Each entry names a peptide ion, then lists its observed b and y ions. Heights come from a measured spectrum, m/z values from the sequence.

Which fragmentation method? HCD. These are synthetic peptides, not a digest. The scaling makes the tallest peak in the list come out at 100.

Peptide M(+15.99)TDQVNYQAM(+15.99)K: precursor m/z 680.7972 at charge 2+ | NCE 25
(147.113 16) y1
(249.090 55) b2
(294.148 23) y2
(364.117 20) b3
(365.185 42) y3
(492.176 33) b4
(493.244 30) y4
(499.242 3) y8^2
(556.756 4) y9^2
(591.244 33) b5
(607.280 2) y10^2
(656.307 35) y5
(705.287 8) b6
(770.350 100) y6
(868.351 9) b7
(869.419 45) y7
(996.409 7) b8
(997.477 23) y8
(1067.446 4) b9
(1112.504 45) y9
(1213.552 8) y10

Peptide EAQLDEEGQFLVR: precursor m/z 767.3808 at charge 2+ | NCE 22
(175.119 67) y1
(201.087 8) b2
(274.187 52) y2
(329.146 96) b3
(387.271 43) y3
(442.230 35) b4
(534.340 52) y4
(557.257 21) b5
(603.312 11) y10^2
(662.398 14) y5
(667.341 61) y11^2
(686.299 15) b6
(702.859 6) y12^2
(719.420 87) y6
(815.342 15) b7
(848.462 51) y7
(872.363 4) b8
(977.505 49) y8
(1000.422 8) b9
(1092.532 100) y9
(1147.490 7) b10
(1205.616 54) y10
(1260.574 6) b11
(1333.675 4) y11
(1359.643 7) b12

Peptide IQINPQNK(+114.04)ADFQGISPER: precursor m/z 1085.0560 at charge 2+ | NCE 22
(175.119 4) y1
(242.150 22) b2
(355.234 8) b3
(401.214 20) y3
(469.277 20) b4
(488.246 41) y4
(566.330 2) b5
(601.330 2) y5
(658.352 18) y6
(694.388 5) b6
(786.410 9) y7
(808.431 6) b7
(850.921 100) y14^2
(907.943 58) y15^2
(933.479 20) y8
(964.485 46) y16^2
(1028.514 14) y17^2
(1048.506 16) y9
(1050.569 13) b8
(1119.543 19) y10
(1121.606 8) b9
(1236.633 11) b10
(1361.681 9) y11
(1383.702 4) b11
(1475.724 7) y12
(1511.760 7) b12
(1603.782 2) y13
(1681.866 11) b14
(1700.835 28) y14
(1768.898 3) b15
(1814.878 5) y15

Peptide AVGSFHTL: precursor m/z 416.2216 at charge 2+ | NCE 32
(132.102 9) y1
(171.113 67) b2
(228.134 5) b3
(233.150 10) y2
(370.208 71) y3
(517.277 9) y4
(599.294 3) b6
(604.309 8) y5
(661.330 100) y6
(760.399 5) y7

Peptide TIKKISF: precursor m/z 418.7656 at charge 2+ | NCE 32
(166.086 29) y1
(215.139 12) b2
(253.118 27) y2
(336.226 5) b6^2
(368.242 20) y6^2
(471.329 6) b4
(494.297 27) y4
(584.413 6) b5
(622.392 100) y5

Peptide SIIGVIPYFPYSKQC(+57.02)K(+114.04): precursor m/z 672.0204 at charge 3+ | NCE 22
(201.123 32) b2
(314.207 8) b3
(371.229 5) b4
(470.297 5) b5
(512.748 9) y7^2
(583.381 3) b6
(586.282 4) y8^2
(667.814 2) y9^2
(716.340 100) y10^2
(764.372 3) y5
(772.882 37) y11^2
(822.416 6) y12^2
(850.927 38) y13^2
(877.453 1) b15^2
(907.469 56) y14^2
(927.435 1) y6
(1024.488 19) y7
(1171.556 4) y8
(1334.620 1) y9
(1431.673 15) y10

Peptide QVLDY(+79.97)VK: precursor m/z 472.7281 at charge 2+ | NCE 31
(147.113 17) y1
(228.134 8) b2
(246.181 11) y2
(359.165 19) y5^2
(489.211 42) y3
(604.238 97) y4
(717.322 100) y5
(798.343 1) b6
(816.390 7) y6

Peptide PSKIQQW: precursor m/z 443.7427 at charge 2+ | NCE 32
(185.092 23) b2
(205.097 100) y1
(313.187 56) b3
(333.156 17) y2
(341.698 6) b6^2
(426.271 48) b4
(461.214 7) y3
(554.330 47) b5
(682.388 30) b6
(702.393 20) y5
(789.425 73) y6

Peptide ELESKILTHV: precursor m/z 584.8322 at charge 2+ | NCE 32
(118.086 9) y1
(243.134 60) b2
(255.145 100) y2
(356.193 51) y3
(372.177 15) b3
(399.248 23) y7^2
(463.769 31) y8^2
(469.277 45) y4
(520.311 43) y9^2
(526.293 44) b9^2
(582.361 59) y5
(700.388 16) b6
(710.456 27) y6
(797.488 79) y7
(813.472 8) b7
(914.519 25) b8
(926.531 76) y8

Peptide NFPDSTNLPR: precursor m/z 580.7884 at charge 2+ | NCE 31
(175.119 3) y1
(262.119 9) b2
(272.172 9) y2
(359.171 2) b3
(385.256 3) y3
(450.233 55) y8^2
(499.299 4) y4
(523.767 4) y9^2
(600.346 4) y5
(687.378 31) y6
(802.405 20) y7
(899.458 100) y8

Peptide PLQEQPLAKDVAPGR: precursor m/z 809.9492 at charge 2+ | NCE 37
(175.119 6) y1
(211.144 17) b2
(329.193 18) y3
(339.203 27) b3
(400.230 13) y4
(468.245 14) b4
(499.299 39) y5
(512.301 6) y10^2
(596.304 9) b5
(614.326 14) y6
(704.881 3) y13^2
(742.421 12) y7
(761.423 2) y14^2
(813.458 14) y8
(926.542 9) y9
(1005.573 2) b9
(1023.595 100) y10
(1120.600 2) b10
(1151.653 13) y11
(1280.696 17) y12
(1408.754 5) y13

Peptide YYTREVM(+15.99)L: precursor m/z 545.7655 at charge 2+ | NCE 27
(132.102 17) y1
(279.137 29) y2
(327.134 15) b2
(406.701 12) b6^2
(480.218 21) b7^2
(584.283 4) b4
(663.349 9) y5
(713.325 13) b5
(764.397 100) y6
(812.394 48) b6
(927.460 29) y7
(959.429 25) b7

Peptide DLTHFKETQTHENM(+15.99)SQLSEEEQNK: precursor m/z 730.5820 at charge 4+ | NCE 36
(147.113 32) y1
(195.111 2) y3^2
(229.118 24) b2
(261.156 39) y2
(330.166 10) b3
(389.214 17) y3
(432.191 5) y7^2
(436.219 3) b7^2
(467.225 30) b4
(486.743 3) b8^2
(489.900 5) b12^3
(518.257 28) y4
(527.915 52) b13^3
(576.926 46) b14^3
(605.937 23) b15^3
(614.293 19) b5
(647.299 49) y5
(648.623 5) b16^3
(669.826 19) b11^2
(734.347 21) b12^2
(742.388 7) b6
(758.343 13) b19^3
(776.342 44) y6
(791.368 46) b13^2
(863.374 100) y7
(864.886 31) b14^2
(871.431 5) b7
(908.402 19) b15^2
(972.431 18) b16^2
(976.458 34) y8
(1100.537 6) b9

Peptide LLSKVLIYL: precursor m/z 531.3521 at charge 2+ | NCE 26
(132.102 35) y1
(227.175 26) b2
(295.165 76) y2
(314.207 1) b3
(384.273 2) b7^2
(408.249 3) y3
(442.302 3) b4
(465.805 3) b8^2
(541.371 27) b5
(654.455 32) b6
(748.497 3) y6
(767.539 100) b7
(835.529 71) y7
(930.602 43) b8
(948.613 11) y8